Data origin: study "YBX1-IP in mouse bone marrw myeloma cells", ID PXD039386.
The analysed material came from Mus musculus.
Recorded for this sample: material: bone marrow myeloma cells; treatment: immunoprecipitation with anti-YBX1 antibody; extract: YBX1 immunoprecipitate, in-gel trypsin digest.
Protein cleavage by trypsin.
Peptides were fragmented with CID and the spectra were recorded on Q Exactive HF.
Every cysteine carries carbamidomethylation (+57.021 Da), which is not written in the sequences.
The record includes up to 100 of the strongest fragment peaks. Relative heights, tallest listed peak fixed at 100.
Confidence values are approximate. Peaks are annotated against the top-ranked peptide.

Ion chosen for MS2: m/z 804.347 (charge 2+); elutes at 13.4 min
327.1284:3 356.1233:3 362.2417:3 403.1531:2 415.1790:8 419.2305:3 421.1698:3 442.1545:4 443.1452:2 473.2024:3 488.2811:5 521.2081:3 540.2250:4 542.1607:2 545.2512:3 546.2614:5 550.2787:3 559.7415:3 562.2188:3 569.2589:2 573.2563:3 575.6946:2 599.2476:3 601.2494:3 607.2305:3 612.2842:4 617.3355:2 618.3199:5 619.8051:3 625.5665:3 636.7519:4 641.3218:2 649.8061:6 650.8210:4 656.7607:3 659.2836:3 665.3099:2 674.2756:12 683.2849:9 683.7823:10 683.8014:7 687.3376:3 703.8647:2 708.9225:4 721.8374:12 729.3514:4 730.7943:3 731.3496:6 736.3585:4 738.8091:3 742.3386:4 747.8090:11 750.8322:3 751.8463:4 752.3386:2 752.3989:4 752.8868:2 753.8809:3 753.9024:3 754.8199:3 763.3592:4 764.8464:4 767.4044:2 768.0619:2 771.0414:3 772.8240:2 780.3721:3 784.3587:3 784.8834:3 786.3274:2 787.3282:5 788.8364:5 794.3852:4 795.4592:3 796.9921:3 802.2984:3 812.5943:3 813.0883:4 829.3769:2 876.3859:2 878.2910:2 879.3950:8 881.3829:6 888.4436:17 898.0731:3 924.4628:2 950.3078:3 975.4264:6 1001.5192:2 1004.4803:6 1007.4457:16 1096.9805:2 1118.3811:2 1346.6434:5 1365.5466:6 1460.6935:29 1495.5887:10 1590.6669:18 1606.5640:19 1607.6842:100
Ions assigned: y4 488.2811, y5 617.3355, y7 879.3950, y8 1007.4457, y12 1365.5466, y12^2 683.2849, y13^2 747.8090, b4 415.1790, b6 601.2494, y9-18^2 559.7415, y12-18^2 674.2756, y13-18^2 738.8091, a6 573.2563, parent 1607.6842, y12^2 isotope 683.7823
Rank 1: IEGDGEQDM[Oxidation]EEIAR, 0.99
PTMs: oxidation on M9
Theoretical neutral mass: 1606.6781 Da
Intensity explained: 35%
Backbone bonds with an ion: 7 of 13
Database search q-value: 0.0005
Organism: Mus musculus
Measured neutral mass: 1606.679 Da
Residues the ladder does not order: G3-D4, G5-E6, D8-M9, E11-R14